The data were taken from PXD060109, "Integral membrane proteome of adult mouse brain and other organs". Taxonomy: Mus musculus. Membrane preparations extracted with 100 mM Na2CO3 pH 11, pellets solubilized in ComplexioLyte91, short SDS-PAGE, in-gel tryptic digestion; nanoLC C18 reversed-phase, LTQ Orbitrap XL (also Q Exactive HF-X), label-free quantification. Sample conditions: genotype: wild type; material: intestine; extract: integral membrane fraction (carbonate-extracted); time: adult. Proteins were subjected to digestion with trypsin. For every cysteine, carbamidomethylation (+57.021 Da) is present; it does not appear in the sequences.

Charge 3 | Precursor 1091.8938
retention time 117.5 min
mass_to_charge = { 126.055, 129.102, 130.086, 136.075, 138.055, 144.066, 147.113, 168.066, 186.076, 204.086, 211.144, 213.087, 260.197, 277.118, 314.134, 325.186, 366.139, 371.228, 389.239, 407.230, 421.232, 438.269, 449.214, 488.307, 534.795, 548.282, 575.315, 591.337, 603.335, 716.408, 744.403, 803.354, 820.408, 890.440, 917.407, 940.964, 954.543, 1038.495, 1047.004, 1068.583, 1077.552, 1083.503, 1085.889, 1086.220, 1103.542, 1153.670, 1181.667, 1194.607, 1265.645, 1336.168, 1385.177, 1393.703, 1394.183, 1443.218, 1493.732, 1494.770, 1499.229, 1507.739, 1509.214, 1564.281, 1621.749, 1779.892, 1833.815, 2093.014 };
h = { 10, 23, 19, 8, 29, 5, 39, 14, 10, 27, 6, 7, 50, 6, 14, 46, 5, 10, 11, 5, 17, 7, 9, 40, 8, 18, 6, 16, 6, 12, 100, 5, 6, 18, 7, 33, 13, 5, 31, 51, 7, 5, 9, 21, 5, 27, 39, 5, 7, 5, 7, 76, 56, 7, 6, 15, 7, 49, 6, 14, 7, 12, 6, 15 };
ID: RYEVPVPLNIPDTPTSSEENRLYDVEIK 99%
Modified residues: none | Chemical formula: C145H229N37O49 | Share of listed intensity explained: 72% | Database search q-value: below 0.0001 | Protein: Sucrase-isomaltase, intestinal (Sis, F8VQM5) | Residues: 1032-1059 | Measured neutral mass: 3272.660 Da | Order not fixed by the main ion series: R1-E3, P5-V6, P11-D12, P14-E19, N20-Y23
Fragment matches: 147.113 [y1]; 260.197 [y2]; 389.239 [y3]; 488.307 [y4]; 603.335 [y5]; 575.315 [y9++]; 890.440 [y15++]; 940.964 [y16++]; 2093.014 [y18]; 1047.004 [y18++]; 1103.542 [y19++]; 1265.645 [y22++]; 449.214 [b3]; 548.282 [b4]; 744.403 [b6]; 421.232 [b7++]; 954.543 [b8]; 1068.583 [b9]; 534.795 [b9++]; 1181.667 [b10]; 591.337 [b10++]; 1336.168 [b23++]; 1443.218 [b25++]; 1507.739 [b26++]; 1564.281 [b27++]; 129.102 [y1-H2O]; 130.086 [y1-NH3]; 371.228 [y3-H2O]; 1038.495 [y18-NH3++]; 1385.177 [b24-NH3++]; 1499.229 [b26-NH3++]; 716.408 [a6]; 1153.670 [a10]; 1085.889 [prec-H2O+++]; 1086.220 [prec-NH3+++]; 211.144 [internal PL]; 213.087 [internal PD]; 314.134 [internal PDT]; 325.186 [internal PLN]; 438.269 [internal PLNI]; 136.075 [imm. Y]